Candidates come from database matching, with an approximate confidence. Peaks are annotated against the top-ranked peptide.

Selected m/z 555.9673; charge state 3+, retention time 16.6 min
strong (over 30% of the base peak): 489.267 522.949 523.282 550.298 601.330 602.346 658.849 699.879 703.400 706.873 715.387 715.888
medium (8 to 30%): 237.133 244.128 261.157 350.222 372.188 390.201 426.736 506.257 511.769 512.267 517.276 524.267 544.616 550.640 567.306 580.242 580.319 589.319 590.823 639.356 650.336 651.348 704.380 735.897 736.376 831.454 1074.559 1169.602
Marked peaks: 523.282: y13+++ isotope | 715.888: y12++ isotope | 522.949: y13+++ | 703.400: y6 | 715.387: y12++ | 602.346: y5 | 489.267: y4 | 550.298: precursor-NH3+++ | 601.330: y10++ | 658.849: y11++ | 706.873: y12-NH3++ | 350.222: b3 | 524.267: b9-NH3++ | 390.201: y3 | 831.454: y7 | 372.188: y3-H2O | 589.319: b10++ | 261.157: y2 | 244.128: y2-NH3 | 580.319: b10-H2O++ | 650.336: y11-NH3++ | 237.133: b2
Candidates, best first:
1. VHLDKNQQTLVENK (99%)
Mods: none | Molecular formula: C71H120N22O24 | Matched intensity: 71% | Bonds covered: 10 of 13 | Precursor neutral mass: 1664.880 Da | Stretches of unproven order: K5-Q7, N13-K14

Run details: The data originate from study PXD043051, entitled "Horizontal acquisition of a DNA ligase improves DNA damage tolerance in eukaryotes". Taxon: Adineta vaga. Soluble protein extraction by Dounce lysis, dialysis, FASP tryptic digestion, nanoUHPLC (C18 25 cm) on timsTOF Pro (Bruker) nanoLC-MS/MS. Experimental condition: material: whole animal soluble protein extract. Digestion: trypsin. These spectra were measured on timsTOF Pro.